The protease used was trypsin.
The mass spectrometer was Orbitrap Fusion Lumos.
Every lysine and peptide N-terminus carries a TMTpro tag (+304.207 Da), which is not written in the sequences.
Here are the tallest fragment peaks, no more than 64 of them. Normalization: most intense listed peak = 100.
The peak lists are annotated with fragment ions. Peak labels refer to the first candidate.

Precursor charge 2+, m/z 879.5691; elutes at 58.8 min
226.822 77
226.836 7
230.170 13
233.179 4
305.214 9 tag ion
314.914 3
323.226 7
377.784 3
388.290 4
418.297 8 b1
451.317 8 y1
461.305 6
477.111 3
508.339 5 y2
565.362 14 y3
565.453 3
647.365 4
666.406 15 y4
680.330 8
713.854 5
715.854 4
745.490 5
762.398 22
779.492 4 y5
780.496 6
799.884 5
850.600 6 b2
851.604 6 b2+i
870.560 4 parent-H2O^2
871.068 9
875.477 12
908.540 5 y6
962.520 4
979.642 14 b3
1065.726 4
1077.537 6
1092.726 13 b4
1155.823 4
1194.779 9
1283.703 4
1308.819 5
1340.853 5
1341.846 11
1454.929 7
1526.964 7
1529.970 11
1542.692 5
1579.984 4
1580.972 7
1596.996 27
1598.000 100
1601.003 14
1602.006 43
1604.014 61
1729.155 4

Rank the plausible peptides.
LKEITGGK - 99%